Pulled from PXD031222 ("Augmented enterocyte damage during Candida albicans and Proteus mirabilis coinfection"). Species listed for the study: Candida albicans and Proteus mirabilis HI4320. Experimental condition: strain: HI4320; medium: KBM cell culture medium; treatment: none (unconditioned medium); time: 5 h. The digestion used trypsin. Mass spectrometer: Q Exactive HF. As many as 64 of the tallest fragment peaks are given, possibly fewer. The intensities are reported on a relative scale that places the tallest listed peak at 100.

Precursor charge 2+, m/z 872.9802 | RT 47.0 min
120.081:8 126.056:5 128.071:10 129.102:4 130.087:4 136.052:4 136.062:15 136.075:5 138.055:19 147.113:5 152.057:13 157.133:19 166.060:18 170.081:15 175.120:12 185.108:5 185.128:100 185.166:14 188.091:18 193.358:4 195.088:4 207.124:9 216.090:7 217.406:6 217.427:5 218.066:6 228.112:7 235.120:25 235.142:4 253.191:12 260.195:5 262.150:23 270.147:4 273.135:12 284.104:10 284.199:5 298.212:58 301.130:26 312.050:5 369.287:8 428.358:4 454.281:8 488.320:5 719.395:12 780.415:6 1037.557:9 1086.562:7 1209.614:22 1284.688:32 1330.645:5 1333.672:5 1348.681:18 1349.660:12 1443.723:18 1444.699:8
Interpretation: IALVPTM[Oxidation]GNLHQGHLK
Confidence: high, 90%
Close rivals: none found
Modifications: oxidation on M7; Chemical formula: C77H129N23O21S; Monoisotopic mass: 1743.9454 Da; Error: +0.3 ppm; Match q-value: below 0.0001; Protein's organism: Proteus mirabilis; Precursor neutral mass: 1743.946 Da; Order not shown by the fragments: I1-A2, V4-L10, H11-Q12, G13-H14
Interpreted peaks: b2+ = 185.13 | b3+ = 298.21 | y12-CH4SO+ = 1284.69 | a2+ = 157.13 | y6+ = 719.40 | y4+ = 454.28 | y1+ = 147.11 | y2+ = 260.20 | y1-NH3+ = 130.09 | y1-H2O+ = 129.10
Another precursor seems to contribute: YHPHGDSAVYETIVR (2+, m/z 872.43): y1+ = 175.12 | b2+ = 301.13 | y4+ = 488.32 | y9+ = 1037.56 | y11+ = 1209.61 | y13+ = 1443.72